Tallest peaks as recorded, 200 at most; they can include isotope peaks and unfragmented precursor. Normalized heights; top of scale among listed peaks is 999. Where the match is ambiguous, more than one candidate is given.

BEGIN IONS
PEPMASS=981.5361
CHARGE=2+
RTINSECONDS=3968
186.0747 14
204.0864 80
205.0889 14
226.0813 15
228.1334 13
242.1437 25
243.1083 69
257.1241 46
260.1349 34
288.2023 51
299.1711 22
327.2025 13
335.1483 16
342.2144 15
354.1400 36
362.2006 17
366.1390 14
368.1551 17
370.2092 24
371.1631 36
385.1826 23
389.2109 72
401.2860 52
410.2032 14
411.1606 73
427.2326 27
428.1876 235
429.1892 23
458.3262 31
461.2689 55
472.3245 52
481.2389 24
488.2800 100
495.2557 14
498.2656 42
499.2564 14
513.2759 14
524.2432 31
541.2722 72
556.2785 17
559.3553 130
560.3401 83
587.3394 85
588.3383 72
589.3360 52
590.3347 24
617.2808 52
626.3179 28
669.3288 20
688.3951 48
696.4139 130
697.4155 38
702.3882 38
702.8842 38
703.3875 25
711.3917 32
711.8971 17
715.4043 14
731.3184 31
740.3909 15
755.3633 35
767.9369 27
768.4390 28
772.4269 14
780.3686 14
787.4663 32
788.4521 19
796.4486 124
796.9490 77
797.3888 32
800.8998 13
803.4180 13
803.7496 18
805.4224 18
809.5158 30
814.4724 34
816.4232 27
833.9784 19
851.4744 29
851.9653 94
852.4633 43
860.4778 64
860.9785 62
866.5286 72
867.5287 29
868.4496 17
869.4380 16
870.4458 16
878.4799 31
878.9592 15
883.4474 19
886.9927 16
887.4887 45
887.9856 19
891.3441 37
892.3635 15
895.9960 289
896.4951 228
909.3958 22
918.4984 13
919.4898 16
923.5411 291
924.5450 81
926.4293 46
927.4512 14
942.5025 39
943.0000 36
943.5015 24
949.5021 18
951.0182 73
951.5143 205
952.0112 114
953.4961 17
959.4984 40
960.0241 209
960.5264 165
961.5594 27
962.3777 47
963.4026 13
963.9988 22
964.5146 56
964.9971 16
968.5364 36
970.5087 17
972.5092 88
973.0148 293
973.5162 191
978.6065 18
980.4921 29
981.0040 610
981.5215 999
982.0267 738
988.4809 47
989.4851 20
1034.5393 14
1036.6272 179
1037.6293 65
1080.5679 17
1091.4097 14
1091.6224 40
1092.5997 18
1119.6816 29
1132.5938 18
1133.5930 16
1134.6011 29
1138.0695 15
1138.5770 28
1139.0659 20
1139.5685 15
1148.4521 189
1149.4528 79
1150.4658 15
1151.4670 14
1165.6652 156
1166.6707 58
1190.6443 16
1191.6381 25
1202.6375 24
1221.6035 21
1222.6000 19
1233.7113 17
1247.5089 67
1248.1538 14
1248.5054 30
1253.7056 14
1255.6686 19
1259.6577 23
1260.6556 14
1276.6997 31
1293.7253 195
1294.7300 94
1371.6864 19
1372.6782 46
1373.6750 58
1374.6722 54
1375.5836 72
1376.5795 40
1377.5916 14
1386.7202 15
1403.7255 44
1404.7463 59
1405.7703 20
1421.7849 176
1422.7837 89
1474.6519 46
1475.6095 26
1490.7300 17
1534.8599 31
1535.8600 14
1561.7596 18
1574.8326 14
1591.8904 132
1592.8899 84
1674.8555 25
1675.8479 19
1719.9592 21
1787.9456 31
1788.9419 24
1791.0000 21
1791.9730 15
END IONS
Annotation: y2 288.2023, y3 401.2860, y4 472.3245, y5 559.3553, y6 696.4139, y9 923.5411, y10 1036.6272, y11 1165.6652, y12 1293.7253, y13 1421.7849, y13²⁺ 711.3917, y14 1534.8599, y14²⁺ 767.9369, y15 1591.8904, y15²⁺ 796.4486, y16 1719.9592, y16²⁺ 860.4778, y17 1791.0000, y17²⁺ 895.9960, b2 243.1083, b3 371.1631, b4 428.1876, b5 541.2722, b6 669.3288, b7 797.3888, b8 926.4293, b14 1490.7300, b15 1561.7596, b16 1674.8555, b17 1787.9456, y12-NH3 1276.6997, y13-NH3 1404.7463, y13-H2O²⁺ 702.3882, y13-NH3²⁺ 702.8842, y16-H2O²⁺ 851.4744, y16-NH3²⁺ 851.9653, y17-H2O²⁺ 886.9927, y17-NH3²⁺ 887.4887, b2-NH3 226.0813, b3-NH3 354.1400, b4-NH3 411.1606, b5-NH3 524.2432, b7-NH3 780.3686, a5 513.2759, parent-NH3²⁺ 973.0148, parent²⁺ 981.5215, internal LGG 228.1334, internal QQ 257.1241, internal QGL 299.1711, internal LQQ 370.2092, internal QGLQ 427.2326, b4 isotope 429.1892, y6 isotope 697.4155, y13-NH3²⁺ isotope 703.3875, y13²⁺ isotope 711.8971, y14²⁺ isotope 768.4390, y15²⁺ isotope 796.9490, y16-NH3²⁺ isotope 852.4633, y16²⁺ isotope 860.9785, y17-NH3²⁺ isotope 887.9856, y17²⁺ isotope 896.4951, y9 isotope 924.5450, parent-NH3²⁺ isotope 973.5162, parent²⁺ isotope 982.0267, y10 isotope 1037.6293, y11 isotope 1166.6707, y12 isotope 1294.7300, y13 isotope 1422.7837, y14 isotope 1535.8600, y15 isotope 1592.8899, b16 isotope 1675.8479, b17 isotope 1788.9419
Likeliest peptide: [Carbamyl]-QAQGLQQELGGLHSALLR
Confidence: 0.90
Formula: C83H140N28O27; Theoretical neutral mass: 1961.0443 Da; Precursor error: +6.8 ppm; Intensity explained: 57%; Bonds covered: 15 of 17; From protein: Integrator complex subunit 2 (INTS2, Q9H0H0); Residues: 695-712; Neutral mass: 1961.058 Da; Residues whose order the peaks leave open: G10-L12

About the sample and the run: This one is from Homo sapiens. Sample details: strain: BT-474; material: cultured breast cancer cells; extract: full proteome, hydrophilic strong anion exchange fractionation; fraction: 4. The digesting enzyme was trypsin. Fragmentation was done with HCD.